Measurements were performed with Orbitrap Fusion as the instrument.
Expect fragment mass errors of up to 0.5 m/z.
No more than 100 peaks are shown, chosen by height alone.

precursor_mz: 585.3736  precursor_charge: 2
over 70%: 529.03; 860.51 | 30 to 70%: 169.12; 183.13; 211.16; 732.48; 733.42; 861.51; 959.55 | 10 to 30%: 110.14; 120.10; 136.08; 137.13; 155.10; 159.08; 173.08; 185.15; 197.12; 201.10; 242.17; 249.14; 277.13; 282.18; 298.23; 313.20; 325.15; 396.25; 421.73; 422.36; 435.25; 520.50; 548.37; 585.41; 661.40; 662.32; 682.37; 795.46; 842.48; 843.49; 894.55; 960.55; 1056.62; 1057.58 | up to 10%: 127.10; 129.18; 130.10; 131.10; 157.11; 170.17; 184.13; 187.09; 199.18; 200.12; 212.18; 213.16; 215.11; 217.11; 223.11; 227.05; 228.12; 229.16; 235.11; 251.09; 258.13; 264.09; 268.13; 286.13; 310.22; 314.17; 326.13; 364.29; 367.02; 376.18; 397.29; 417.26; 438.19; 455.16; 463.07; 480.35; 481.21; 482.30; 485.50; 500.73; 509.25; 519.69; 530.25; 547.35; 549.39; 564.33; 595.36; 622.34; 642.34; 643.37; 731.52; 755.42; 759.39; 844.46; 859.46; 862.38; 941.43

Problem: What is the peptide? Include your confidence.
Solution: IPVQALLHLR[+10.0083] (99%)

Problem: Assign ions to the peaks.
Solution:
y1 +R[+10.0083]: 185.15
y2 +L: 298.23
y3 +H: 435.25
y4 +L: 548.37
y5 +L: 661.40
y6 +A: 732.48
y7 +Q: 860.51
y8 +V: 959.55
y8++: 480.35
y9 +P: 1056.62
y9++: 529.03
b2 +IP: 211.16
b3 +V: 310.22
b4 +Q: 438.19
b5 +A: 509.25
b6 +L: 622.34
y3-H2O: 417.26
y5-H2O: 643.37
y7-NH3: 843.49
a2: 183.13
a3: 282.18
immonium H: 110.14
y4 isotope: 549.39
y5 isotope: 662.32
y6 isotope: 733.42
y7-NH3 isotope: 844.46
y7 isotope: 861.51
y8 isotope: 960.55

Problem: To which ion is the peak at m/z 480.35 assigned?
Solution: For m/z 480.35, the assignment is y8++: the last 8 residues (VQALLHLR), charge 2+.

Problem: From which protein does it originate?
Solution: Guanine nucleotide-binding protein-like 1 (GNL1, P36915), residues 451 to 460.

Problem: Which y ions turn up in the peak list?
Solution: y1, y2, y3, y4, y5, y6, y7, y8 and y9.

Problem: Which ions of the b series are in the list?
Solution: b2, b3, b4, b5 and b6.